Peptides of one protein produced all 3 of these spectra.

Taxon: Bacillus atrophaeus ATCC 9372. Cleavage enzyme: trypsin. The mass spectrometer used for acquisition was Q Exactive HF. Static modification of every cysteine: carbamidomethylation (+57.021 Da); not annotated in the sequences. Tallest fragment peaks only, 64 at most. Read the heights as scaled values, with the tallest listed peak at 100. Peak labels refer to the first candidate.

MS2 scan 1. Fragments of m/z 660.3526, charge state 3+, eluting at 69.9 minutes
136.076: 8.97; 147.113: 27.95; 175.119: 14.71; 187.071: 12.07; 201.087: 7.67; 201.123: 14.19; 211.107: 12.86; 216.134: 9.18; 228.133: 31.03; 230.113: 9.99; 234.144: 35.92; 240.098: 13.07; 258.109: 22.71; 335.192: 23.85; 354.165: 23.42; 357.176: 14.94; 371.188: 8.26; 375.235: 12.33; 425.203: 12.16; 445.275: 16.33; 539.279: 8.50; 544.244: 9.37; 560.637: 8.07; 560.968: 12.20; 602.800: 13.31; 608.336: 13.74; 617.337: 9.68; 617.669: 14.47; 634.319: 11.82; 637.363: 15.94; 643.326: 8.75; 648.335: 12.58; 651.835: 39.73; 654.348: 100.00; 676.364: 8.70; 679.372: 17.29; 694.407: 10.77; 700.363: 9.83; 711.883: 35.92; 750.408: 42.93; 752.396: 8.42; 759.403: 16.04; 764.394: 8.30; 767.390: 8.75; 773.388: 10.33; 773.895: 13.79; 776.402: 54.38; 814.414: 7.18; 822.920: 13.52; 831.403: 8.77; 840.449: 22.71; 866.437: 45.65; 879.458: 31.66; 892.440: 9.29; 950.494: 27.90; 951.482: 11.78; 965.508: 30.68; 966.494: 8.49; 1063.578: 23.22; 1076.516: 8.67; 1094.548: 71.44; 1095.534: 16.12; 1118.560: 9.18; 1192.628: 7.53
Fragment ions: 147.11 y1 +K, 234.14 y2 +S, 335.19 y3 +T, 694.41 y6 +LFV, 676.36 y12^2+, 711.88 y13^2+ +A, 776.40 y14^2+ +E, 840.45 y15^2+ +K, 560.64 y15^3+, 617.34 y17^3+ +GL, 187.07 b2 +EG, 643.33 b12^2+, 773.39 b14^2+ +LF, 822.92 b15^2+ +V, 216.13 y2-H2O, 767.39 y14-H2O^2+, 539.28 b5-H2O, 634.32 b12-H2O^2+, 764.39 b14-H2O^2+, 814.41 b15-NH3^2+, 654.35 p-H2O^3+, 560.97 y15^3+ 13C, 617.67 y17^3+ 13C, 773.90 b14^2+ 13C
Proposed peptides:
1) EGLKEAGISREDLFVTSK | 99%
Probably co-isolated: QELAEAAYGQLK (2+), giving 258.11 b2, 445.28 y4, 608.34 y5, 679.37 y6, 750.41 y7, 879.46 y8, 950.49 y9, 1063.58 y10

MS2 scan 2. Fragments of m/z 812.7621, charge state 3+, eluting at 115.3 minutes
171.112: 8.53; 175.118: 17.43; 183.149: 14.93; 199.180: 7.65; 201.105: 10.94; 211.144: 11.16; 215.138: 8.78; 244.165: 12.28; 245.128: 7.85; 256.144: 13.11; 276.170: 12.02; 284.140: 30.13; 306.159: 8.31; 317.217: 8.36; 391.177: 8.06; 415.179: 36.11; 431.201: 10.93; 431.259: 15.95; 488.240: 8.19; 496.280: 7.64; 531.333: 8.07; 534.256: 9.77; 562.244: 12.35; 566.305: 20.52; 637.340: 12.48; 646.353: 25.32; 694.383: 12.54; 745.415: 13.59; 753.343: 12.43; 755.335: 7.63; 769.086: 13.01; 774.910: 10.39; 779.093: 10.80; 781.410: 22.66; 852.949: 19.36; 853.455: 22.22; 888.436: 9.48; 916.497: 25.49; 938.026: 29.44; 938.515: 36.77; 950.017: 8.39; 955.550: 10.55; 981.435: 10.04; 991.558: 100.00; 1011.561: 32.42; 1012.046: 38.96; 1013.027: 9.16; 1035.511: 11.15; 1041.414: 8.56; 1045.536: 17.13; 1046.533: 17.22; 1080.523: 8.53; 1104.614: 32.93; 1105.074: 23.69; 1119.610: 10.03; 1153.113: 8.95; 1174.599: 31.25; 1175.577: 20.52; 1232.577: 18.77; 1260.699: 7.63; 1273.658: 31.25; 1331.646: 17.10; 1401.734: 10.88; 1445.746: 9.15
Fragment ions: 317.22 y3 +AVK, 431.26 y4 +N, 916.50 y9, 1045.54 y10 +E, 1174.60 y11 +E, 1273.66 y12 +V, 637.34 y12^2+, 1401.73 y13 +K, 774.91 y14^2+ +F, 852.95 y16^2+ +GV, 938.03 y18^2+ +GI, 1011.56 y19^2+ +F, 1153.11 y21^2+ +PW, 415.18 b3 +MPW, 562.24 b4 +F, 888.44 b8, 1035.51 b9 +F, 201.11 a2, 391.18 internal-WFG, 853.46 y16^2+ 13C, 1046.53 y10 13C
Proposed peptides:
1) MPWFGIGVFKVEEGSELVNAVK | 99%

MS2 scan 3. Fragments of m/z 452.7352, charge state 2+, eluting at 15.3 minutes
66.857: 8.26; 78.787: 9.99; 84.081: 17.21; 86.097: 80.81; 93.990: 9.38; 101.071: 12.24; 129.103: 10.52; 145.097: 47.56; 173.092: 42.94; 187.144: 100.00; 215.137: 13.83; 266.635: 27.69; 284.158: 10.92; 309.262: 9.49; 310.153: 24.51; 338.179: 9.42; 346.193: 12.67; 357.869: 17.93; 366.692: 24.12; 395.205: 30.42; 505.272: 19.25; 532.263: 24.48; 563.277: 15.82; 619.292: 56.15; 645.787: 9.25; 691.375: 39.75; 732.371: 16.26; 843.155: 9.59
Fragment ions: 338.18 y2 +YR, 395.21 y3 +G, 532.26 y4 +H, 266.64 y4^2+, 619.29 y5 +S, 310.15 y5^2+, 732.37 y6 +I, 366.69 y6^2+, 173.09 b2 +TA, 145.10 a2, 86.10 imm(L/I)
Proposed peptides:
1) TAISHGYR | 99%

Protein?
2,5-diketo-D-gluconic acid reductase (BATR1942_12310, A0ABM5LZU6).

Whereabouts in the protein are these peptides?
MPWFGIGVFKVEEGSELVNAVK (17-38), TAISHGYR (39-46), EGLKEAGISREDLFVTSK (66-83).

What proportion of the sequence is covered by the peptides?
48/280 residues (17%).